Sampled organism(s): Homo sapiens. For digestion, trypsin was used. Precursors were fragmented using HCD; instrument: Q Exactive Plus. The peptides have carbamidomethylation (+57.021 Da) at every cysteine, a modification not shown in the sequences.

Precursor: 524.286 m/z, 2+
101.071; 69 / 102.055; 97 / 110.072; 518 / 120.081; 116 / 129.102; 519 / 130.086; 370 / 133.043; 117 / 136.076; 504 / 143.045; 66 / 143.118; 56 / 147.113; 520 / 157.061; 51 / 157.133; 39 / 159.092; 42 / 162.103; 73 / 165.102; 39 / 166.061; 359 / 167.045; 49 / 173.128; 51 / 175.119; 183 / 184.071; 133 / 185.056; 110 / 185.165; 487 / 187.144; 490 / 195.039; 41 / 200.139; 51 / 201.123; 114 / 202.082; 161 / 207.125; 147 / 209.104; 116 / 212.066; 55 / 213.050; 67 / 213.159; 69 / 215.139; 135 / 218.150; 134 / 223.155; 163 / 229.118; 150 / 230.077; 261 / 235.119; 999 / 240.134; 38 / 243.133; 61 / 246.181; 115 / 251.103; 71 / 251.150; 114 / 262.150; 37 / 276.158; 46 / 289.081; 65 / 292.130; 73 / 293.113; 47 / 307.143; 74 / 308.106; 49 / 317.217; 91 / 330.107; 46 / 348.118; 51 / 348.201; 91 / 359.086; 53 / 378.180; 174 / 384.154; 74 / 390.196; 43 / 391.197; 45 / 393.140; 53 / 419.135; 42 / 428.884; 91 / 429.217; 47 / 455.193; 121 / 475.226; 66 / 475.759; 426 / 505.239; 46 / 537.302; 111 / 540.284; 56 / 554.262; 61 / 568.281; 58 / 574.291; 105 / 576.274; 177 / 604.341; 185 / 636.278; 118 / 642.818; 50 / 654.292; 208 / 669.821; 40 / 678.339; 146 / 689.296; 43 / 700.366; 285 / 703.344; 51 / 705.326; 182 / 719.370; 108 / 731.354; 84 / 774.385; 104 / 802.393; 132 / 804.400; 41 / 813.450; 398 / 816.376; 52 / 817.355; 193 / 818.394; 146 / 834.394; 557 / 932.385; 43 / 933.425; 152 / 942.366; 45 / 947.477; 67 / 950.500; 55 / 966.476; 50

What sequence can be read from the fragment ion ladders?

Charge 2+ and m/z 524.286 put the neutral mass of the precursor at 1046.557 Da.

Start at 19.018 (water plus a proton) and follow the y series from the C-terminus:
y1 147.113: +128.095 = K
y2 246.181: +99.068 = V
y3 317.217: +71.036 = A
y5 537.302: +220.085 = a gap consistent with G + Y
y6 700.366: +163.064 = Y
y7 813.450: +113.084 = L/I
y8 950.500: +137.050 = H
Intact peptide (MH+) less the final y ion: 97.06 = P

The b series goes from the N-terminus, and its starting value is a proton (1.007):
b2 235.119: +234.112 = a gap consistent with A + Y, or F + S, or H + P
b3 348.201: +113.082 = L/I
b5 568.281: +220.080 = a gap consistent with G + Y
b6 731.354: +163.073 = Y
b7 802.393: +71.039 = A
From the end of the b ladder to the whole peptide (MH+, less water): 227.16 = a gap consistent with K + V

The complement of y 537.302 lies 57.01 from b 568.281: G

PHIYGYAVK is the matched peptide, and its calculated mass is 1046.555 Da. The mass differences alone cannot distinguish L from I.

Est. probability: 99%
Peaks accounted for:
- 235.119: b2+
- 147.113: y1+
- 129.102: y1-H2O+
- 110.072: immonium H
- 136.076: immonium Y
- 475.759: y8++
- 813.450: y7+
- 130.086: y1-NH3+
- 700.366: y6+
- 207.125: a2+
- 802.393: b7+
- 455.193: internal-YGYA
- 246.181: y2+
- 537.302: y5+
- 348.201: b3+
- 317.217: y3+
- 731.354: b6+
- 384.154: internal-YGY
- 292.130: internal-GYA
- 568.281: b5+
- 950.500: y8+
- 391.197: internal-GYAV